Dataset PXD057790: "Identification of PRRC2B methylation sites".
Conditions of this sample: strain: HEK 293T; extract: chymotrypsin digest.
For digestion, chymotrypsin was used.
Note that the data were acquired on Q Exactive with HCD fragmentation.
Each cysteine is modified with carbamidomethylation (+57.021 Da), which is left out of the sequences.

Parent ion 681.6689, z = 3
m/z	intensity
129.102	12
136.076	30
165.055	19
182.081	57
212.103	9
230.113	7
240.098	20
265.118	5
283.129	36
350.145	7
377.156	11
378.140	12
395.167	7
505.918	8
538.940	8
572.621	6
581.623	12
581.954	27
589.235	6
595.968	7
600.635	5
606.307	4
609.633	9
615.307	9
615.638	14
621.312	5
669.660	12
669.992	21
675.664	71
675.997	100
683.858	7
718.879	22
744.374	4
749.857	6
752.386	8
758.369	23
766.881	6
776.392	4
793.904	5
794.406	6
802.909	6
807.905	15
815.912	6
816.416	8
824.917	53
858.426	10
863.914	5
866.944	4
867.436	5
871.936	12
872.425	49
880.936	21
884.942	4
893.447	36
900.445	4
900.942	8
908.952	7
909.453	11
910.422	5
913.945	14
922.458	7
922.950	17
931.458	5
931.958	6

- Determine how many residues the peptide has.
  Number of residues: 17.

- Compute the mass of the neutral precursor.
  2041.985 Da, calculated as (m/z − 1.00728) × 3.

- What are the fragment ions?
  Y immonium at 136.076 | y1 at 182.081 | a2 at 230.113 | b2-H2O at 240.098 | y2-H2O at 265.118 | y2 at 283.129 | internal-HPD at 350.145 | b3-H2O at 377.156 | b3-NH3 at 378.140 | b3 at 395.167 | b5-H2O at 589.235 | y15(3+) at 595.968 | precursor-H2O(3+) at 675.664 | precursor-NH3(3+) at 675.997 | y12(2+) at 718.879 | b13-NH3(2+) at 758.369 | b13(2+) at 766.881 | y13(2+) at 776.392 | b14-NH3(2+) at 807.905 | y14-H2O(2+) at 815.912 | b14(2+) at 816.416 | y14(2+) at 824.917 | b15-H2O(2+) at 871.936 | b15-NH3(2+) at 872.425 | b15(2+) at 880.936 | y15-NH3(2+) at 884.942 | y15(2+) at 893.447 | b16-H2O(2+) at 922.458 | b16-NH3(2+) at 922.950 | b16(2+) at 931.458 | b16(2+)+i at 931.958

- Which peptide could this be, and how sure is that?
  {"QEHPDLARRTAQEVETY": 0.99}